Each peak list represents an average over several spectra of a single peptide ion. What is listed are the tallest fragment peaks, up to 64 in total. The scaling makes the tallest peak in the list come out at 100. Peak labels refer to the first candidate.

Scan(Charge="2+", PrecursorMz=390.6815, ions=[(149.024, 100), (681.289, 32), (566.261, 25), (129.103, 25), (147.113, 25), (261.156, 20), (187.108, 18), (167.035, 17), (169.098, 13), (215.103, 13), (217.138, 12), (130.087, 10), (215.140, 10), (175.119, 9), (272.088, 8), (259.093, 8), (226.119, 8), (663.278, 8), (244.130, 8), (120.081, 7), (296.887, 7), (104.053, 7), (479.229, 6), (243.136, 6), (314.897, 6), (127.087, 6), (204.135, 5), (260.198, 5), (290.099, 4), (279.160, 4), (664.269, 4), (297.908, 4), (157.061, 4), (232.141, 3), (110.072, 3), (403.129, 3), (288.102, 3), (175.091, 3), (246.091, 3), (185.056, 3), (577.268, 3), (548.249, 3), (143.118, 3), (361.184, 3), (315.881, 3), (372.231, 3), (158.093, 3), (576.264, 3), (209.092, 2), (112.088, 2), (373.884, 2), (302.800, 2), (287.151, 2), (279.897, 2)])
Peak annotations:
y1 +K 147.113
y2 +N 261.156
y4 +SM 479.229
y5 +S 566.261
y6 +D 681.289
b2 +VD 215.103
y1-H2O 129.103
y1-NH3 130.087
y2-NH3 244.130
y5-H2O 548.249
y6-H2O 663.278
y6-NH3 664.269
a2 187.108
internal-DSS-H2O 272.088
internal-DSS 290.099
Imm-M 104.053
Best candidate: VDSSMNK
Certainty: 0.99
Lower-ranked matches: none close
Mods: none
Molecular formula: C30H53N9O13S
Explained intensity: 43%
Backbone bonds with an ion: 5 of 6
From protein: Osmotically-inducible protein Y (osmY, P0AFH8)
Residues: 43-49

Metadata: The sample material stems from Escherichia coli. Spectra were acquired by HCD fragmentation.